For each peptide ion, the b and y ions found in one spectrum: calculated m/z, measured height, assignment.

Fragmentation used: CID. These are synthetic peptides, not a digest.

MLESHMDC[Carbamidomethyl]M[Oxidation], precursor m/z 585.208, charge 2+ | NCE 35
166.053,6.0 <y1>
245.132,31.0 <b2>
326.084,41.0 <y2>
355.109,5.0 <y5++>
374.174,21.0 <b3>
422.670,3.0 <b7++>
441.111,22.0 <y3>
461.206,8.0 <b4>
463.146,9.0 <y7++>
502.685,6.0 <b8++>
519.688,27.0 <y8++>
572.151,20.0 <y4>
598.265,13.0 <b5>
709.210,12.0 <y5>
729.306,22.0 <b6>
796.242,50.0 <y6>
844.333,57.0 <b7>
925.285,100.0 <y7>
1004.363,54.0 <b8>
1038.369,5.0 <y8>

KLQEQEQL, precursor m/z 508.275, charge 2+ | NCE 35
242.186,15.0 <b2>
260.160,10.0 <y2>
370.245,31.0 <b3>
378.698,12.0 <b6++>
389.203,9.0 <y3>
442.727,93.0 <b7++>
499.287,100.0 <b4>
517.262,4.0 <y4>
627.346,23.0 <b5>
646.304,13.0 <y5>
756.389,33.0 <b6>
774.363,7.0 <y6>
884.447,41.0 <b7>

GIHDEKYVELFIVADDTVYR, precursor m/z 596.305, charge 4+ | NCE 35
327.166,2.0 <y5++>
338.182,22.0 <y2>
384.680,4.0 <y6++>
420.198,10.0 <y7++>
423.199,1.0 <b4>
437.251,19.0 <y3>
469.733,5.0 <y8++>
471.738,2.0 <b8++>
482.254,6.0 <b12+++>
515.277,39.0 <b13+++>
526.275,1.0 <y9++>
536.259,2.0 <b9++>
538.298,26.0 <y4>
577.298,3.0 <b15+++>
615.640,2.0 <b16+++>
649.323,19.0 <b17+++>
653.325,10.0 <y5>
654.007,4.0 <y16+++>
666.335,30.0 <b11++>
682.346,8.0 <b18+++>
722.877,100.0 <b12++>
736.700,4.0 <b19+++>
768.352,20.0 <y6>
770.406,2.0 <y13++>
772.411,86.0 <b13++>
807.930,17.0 <b14++>
839.389,13.0 <y7>
865.443,8.0 <b15++>
922.957,9.0 <b16++>
938.458,1.0 <y8>
973.481,4.0 <b17++>
1023.015,1.0 <b18++>

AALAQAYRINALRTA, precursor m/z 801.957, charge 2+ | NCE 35
256.166,6.0 <b3>
327.203,6.0 <b4>
347.204,5.0 <y3>
455.261,6.0 <b5>
457.780,1.0 <y8++>
460.288,6.0 <y4>
526.298,10.0 <b6>
531.325,16.0 <y5>
536.799,2.0 <b10++>
539.312,3.0 <y9++>
572.317,9.0 <b11++>
574.830,3.0 <y10++>
628.859,7.0 <b12++>
638.860,2.0 <y11++>
645.368,20.0 <y6>
674.378,6.0 <y12++>
689.362,9.0 <b7>
706.910,94.0 <b13++>
730.920,9.0 <y13++>
757.434,60.0 <b14++>
758.452,47.0 <y7>
766.439,100.0 <y14++>
845.463,20.0 <b8>
914.553,3.0 <y8>
958.547,10.0 <b9>
1072.590,14.0 <b10>
1077.616,2.0 <y9>
1143.627,14.0 <b11>
1148.653,2.0 <y10>
1256.711,20.0 <b12>
1276.712,2.0 <y11>

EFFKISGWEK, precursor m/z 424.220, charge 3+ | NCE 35
147.113,2.9 <y1>
231.621,10.3 <y3++>
260.132,8.8 <y4++>
276.155,5.9 <y2>
277.118,2.9 <b2>
303.648,29.4 <y5++>
360.190,29.4 <y6++>
405.213,2.9 <b7++>
424.187,2.9 <b3>
462.235,10.3 <y3>
497.771,22.1 <y8++>
498.253,17.7 <b8++>
519.256,100.0 <y4>
571.306,2.9 <y9++>
606.288,50.0 <y5>
719.372,7.4 <y6>

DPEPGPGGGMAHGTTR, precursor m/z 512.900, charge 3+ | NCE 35
213.087,3.0 <b2>
342.130,12.0 <b3>
415.701,1.0 <y8++>
434.236,1.0 <y4>
444.211,1.0 <y9++>
472.722,2.0 <y10++>
521.248,2.0 <y11++>
549.759,4.0 <y12++>
598.285,100.0 <y13++>
662.807,2.0 <y14++>